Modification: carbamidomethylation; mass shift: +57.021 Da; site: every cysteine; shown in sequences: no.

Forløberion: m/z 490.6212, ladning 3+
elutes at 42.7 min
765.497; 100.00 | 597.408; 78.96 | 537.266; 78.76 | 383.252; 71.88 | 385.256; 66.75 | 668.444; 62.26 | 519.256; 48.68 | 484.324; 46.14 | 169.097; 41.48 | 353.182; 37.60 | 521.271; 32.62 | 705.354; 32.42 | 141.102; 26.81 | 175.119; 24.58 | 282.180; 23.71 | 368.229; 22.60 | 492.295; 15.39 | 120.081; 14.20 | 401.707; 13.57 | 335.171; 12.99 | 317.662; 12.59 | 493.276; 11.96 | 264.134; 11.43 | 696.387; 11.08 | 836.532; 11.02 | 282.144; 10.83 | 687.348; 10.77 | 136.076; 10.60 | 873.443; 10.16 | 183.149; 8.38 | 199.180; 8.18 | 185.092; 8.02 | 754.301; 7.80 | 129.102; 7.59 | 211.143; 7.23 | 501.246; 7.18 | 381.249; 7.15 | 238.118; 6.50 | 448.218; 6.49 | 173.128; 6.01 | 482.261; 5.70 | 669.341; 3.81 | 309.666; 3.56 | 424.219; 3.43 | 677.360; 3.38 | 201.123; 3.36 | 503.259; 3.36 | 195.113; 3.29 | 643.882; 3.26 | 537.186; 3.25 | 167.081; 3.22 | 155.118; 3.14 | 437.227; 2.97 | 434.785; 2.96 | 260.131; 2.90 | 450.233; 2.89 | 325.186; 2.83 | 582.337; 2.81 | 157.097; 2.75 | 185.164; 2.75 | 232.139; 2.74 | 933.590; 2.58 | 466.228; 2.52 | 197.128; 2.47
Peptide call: PSPPSAPAPALVPLR
Estimated probability: 0.99
Calculated monoisotopic mass: 1468.8402 Da | Error: +1.1 ppm | Matched intensity: 82% | Protein: Unconventional prefoldin RPB5 interactor 1 (URI1, O94763) | Location: 12-26 | Residues the ladder does not order: P1-S2, P4-S5, P13-L14
Peak assignments:
765.497; 100.00 <y7> | 597.408; 78.96 <y5> | 537.266; 78.76 <b6> | 383.252; 71.88 <y7^2> | 385.256; 66.75 <y3> | 668.444; 62.26 <y6> | 519.256; 48.68 <b6-H2O> | 484.324; 46.14 <y4> | 169.097; 41.48 <internal-AP> | 353.182; 37.60 <internal-PPSA> | 521.271; 32.62 <internal-PPSAPA> | 705.354; 32.42 <b8> | 141.102; 26.81 <internal-AP-CO> | 175.119; 24.58 <y1> | 282.180; 23.71 <internal-PAL> | 368.229; 22.60 <y3-NH3> | 492.295; 15.39 <none> | 120.081; 14.20 <none> | 401.707; 13.57 <none> | 335.171; 12.99 <none> | 317.662; 12.59 <none> | 493.276; 11.96 <none> | 264.134; 11.43 <b3-H2O> | 696.387; 11.08 <none> | 836.532; 11.02 <y8> | 282.144; 10.83 <b3> | 687.348; 10.77 <b8-H2O> | 136.076; 10.60 <none> | 873.443; 10.16 <b10> | 183.149; 8.38 <internal-PL-CO> | 199.180; 8.18 <none> | 185.092; 8.02 <b2> | 754.301; 7.80 <none> | 129.102; 7.59 <none> | 211.143; 7.23 <internal-PL> | 501.246; 7.18 <none> | 381.249; 7.15 <internal-PALV> | 238.118; 6.50 <none> | 448.218; 6.49 <b5-H2O> | 173.128; 6.01 <none> | 482.261; 5.70 <none> | 669.341; 3.81 <none> | 309.666; 3.56 <none> | 424.219; 3.43 <internal-PSAPA> | 677.360; 3.38 <a8> | 201.123; 3.36 <none> | 503.259; 3.36 <none> | 195.113; 3.29 <internal-PP> | 643.882; 3.26 <none> | 537.186; 3.25 <none> | 167.081; 3.22 <b2-H2O> | 155.118; 3.14 <none> | 437.227; 2.97 <none> | 434.785; 2.96 <none> | 260.131; 2.90 <none> | 450.233; 2.89 <internal-PPSAP> | 325.186; 2.83 <none> | 582.337; 2.81 <none> | 157.097; 2.75 <a2> | 185.164; 2.75 <none> | 232.139; 2.74 <none> | 933.590; 2.58 <y9> | 466.228; 2.52 <b5> | 197.128; 2.47 <internal-VP>

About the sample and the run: This one is from Homo sapiens. Frag. method: HCD.